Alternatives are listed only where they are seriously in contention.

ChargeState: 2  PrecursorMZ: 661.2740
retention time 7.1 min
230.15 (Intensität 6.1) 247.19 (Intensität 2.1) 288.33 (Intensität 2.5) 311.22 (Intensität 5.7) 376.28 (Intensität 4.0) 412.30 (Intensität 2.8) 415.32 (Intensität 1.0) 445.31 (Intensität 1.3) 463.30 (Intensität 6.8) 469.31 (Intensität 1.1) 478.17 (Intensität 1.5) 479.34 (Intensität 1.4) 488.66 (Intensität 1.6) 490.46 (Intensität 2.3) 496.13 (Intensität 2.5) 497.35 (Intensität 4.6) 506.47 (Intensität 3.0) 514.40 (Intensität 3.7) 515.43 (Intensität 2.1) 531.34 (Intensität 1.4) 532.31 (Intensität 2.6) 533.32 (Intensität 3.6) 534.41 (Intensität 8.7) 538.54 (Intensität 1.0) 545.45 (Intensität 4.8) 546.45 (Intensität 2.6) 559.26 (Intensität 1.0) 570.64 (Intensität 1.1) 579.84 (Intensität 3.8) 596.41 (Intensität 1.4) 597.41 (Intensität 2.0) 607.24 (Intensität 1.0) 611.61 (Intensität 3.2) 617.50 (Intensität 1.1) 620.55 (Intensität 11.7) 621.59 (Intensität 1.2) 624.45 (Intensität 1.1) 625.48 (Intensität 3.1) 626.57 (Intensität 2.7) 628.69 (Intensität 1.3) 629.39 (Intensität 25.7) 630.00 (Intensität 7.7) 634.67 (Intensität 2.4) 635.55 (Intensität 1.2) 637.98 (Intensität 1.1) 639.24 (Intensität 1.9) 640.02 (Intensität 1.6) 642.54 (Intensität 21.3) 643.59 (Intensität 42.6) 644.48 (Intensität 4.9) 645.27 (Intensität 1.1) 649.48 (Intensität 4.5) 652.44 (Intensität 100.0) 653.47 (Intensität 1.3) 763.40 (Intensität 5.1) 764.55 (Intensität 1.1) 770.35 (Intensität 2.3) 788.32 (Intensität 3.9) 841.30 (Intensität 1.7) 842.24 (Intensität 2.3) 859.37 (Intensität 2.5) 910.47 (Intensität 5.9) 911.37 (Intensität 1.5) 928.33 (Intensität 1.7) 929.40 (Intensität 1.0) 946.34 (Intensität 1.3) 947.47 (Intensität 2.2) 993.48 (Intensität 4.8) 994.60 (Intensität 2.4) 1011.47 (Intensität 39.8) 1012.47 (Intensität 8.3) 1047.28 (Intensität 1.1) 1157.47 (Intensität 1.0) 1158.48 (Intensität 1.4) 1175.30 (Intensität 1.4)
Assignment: YM(+15.99)TM(+15.99)NDASTQK (confidence 99%)
Mods: oxidation on M2 and oxidation on M4
Chemical formula: C52H84N14O22S2
Precursor error: +0.6 ppm
Matched intensity: 51%
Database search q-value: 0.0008
Fragment assignments:
- 311.22: b2
- 376.28: y3
- 412.30: b3
- 463.30: y4
- 506.47: y9(2+)
- 534.41: y5
- 579.84: y10(2+)
- 649.48: y6
- 652.44: prec-18(2+)
- 763.40: y7
- 764.55: y7 iso1
- 770.35: b6-18
- 788.32: b6
- 842.24: b7-17
- 859.37: b7
- 910.47: y8
- 911.37: y8 iso1
- 993.48: y9-18
- 994.60: y9-18 iso1
- 1011.47: y9
- 1012.47: y9 iso1

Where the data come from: The specimen is from Magallana gigas. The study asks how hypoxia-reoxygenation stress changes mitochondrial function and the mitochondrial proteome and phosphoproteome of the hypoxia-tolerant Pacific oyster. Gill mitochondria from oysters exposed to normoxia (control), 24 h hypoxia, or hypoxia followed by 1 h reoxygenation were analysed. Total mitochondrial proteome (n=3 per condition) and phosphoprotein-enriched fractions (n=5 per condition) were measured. Experimental condition: material: gill mitochondria. Digestion of the proteins employed trypsin. Spectra were acquired by CID fragmentation. Low-resolution MS/MS; allow 0.5 m/z on fragment masses.